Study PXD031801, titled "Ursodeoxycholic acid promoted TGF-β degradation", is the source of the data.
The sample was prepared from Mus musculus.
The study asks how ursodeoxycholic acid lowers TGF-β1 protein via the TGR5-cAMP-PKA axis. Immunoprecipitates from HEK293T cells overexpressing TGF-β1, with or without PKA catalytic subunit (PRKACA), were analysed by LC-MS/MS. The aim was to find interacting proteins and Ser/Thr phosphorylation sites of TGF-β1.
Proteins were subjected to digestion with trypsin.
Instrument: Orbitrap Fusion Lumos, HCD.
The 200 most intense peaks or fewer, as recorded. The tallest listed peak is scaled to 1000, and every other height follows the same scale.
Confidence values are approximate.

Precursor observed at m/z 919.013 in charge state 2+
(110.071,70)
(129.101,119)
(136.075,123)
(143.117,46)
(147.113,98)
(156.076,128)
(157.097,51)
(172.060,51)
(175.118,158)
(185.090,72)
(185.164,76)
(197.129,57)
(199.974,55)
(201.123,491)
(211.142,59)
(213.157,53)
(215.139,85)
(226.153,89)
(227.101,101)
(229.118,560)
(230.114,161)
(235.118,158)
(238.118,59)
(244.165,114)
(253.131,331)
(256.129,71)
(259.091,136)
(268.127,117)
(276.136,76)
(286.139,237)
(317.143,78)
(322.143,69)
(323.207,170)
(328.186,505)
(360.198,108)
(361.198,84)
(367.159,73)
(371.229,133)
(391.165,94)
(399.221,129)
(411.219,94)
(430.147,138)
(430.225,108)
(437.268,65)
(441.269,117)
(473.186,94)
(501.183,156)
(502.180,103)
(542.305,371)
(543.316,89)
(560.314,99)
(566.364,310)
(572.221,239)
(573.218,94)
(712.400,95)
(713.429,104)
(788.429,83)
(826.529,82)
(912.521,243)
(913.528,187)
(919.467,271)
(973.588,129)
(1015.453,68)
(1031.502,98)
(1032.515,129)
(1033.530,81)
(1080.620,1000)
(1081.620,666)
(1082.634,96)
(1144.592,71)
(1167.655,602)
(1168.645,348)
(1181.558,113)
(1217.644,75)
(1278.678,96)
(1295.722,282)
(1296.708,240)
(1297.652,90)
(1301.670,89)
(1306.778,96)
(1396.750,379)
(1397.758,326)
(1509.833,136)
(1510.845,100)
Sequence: DIVLTQSPASLAVS[-18.0106]LGQR (85%); something else (15%)
PTMs: dehydration on S14
Elemental formula: C80H137N23O26
Theoretical neutral mass: 1836.0105 Da
Matched intensity: 53%
Bond coverage: 10 of 17
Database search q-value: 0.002
Measured neutral mass: 1836.011 Da
Residues whose order the peaks leave open: D1-I2, T5-Q6, P8-A9, S10-L11, A12-V13, S14-L15, G16-Q17
Identified fragments: 157.10 int. SP-CO, 175.12 y1+, 185.09 int. SP, 185.16 int. IV-CO, 197.13 int. LT-H2O, 201.12 a2+, 213.16 int. IV, 215.14 int. LT, 229.12 b2+, 230.11 int. TQ, 238.12 int. SPA-H2O, 256.13 int. SPA, 317.14 int. TQS, 328.19 b3+, 360.20 y3+, 371.23 int. SLAV, 441.27 b4+, 542.31 y5+, 712.40 y7+, 912.52 y9+, 913.53 y9+ 13C, 1080.62 y11+, 1081.62 y11+ 13C, 1167.66 y12+, 1278.68 b13-NH3+, 1295.72 b13+, 1396.75 y14+, 1397.76 y14+ 13C, 1509.83 y15+, 1510.85 y15+ 13C